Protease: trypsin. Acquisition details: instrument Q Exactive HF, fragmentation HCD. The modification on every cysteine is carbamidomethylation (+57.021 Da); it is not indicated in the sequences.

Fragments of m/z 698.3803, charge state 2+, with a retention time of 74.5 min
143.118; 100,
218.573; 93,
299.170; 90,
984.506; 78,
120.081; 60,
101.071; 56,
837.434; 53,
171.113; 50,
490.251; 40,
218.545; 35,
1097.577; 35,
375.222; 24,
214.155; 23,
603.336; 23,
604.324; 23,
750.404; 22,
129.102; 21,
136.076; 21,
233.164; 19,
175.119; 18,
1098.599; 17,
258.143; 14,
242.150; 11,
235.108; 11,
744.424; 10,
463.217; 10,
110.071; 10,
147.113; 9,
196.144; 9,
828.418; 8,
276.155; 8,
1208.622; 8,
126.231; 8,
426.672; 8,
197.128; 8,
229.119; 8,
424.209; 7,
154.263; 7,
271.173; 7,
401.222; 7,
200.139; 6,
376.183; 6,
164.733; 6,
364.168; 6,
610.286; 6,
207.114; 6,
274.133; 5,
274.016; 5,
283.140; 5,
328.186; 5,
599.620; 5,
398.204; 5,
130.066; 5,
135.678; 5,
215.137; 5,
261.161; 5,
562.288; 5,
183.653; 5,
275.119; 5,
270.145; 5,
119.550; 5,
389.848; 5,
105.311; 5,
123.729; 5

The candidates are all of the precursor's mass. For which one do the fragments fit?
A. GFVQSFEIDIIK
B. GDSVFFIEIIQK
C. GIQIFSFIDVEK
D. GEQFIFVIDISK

GIQIFSFIDVEK, option C. In terms of matched b and y ions, the counts are 1 for A, 1 for B, 11 for C and 1 for D.

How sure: near certain, 99%
Matched peaks: {"147.113": "y1", "276.155": "y2", "375.222": "y3", "490.251": "y4", "603.336": "y5", "750.404": "y6", "837.434": "y7", "984.506": "y8", "1097.577": "y9", "171.113": "b2", "299.170": "b3", "129.102": "y1-H2O", "258.143": "y2-H2O", "1208.622": "y10-NH3", "604.324": "y10-H2O²⁺", "143.118": "a2", "271.173": "a3", "207.114": "int FS-CO", "214.155": "int IQ-CO", "229.119": "int ID", "233.164": "int IF-CO", "235.108": "int FS", "242.150": "int IQ", "261.161": "int IF", "328.186": "int IDV", "376.183": "int FID", "463.217": "int SFID", "101.071": "imm Q", "120.081": "imm F"}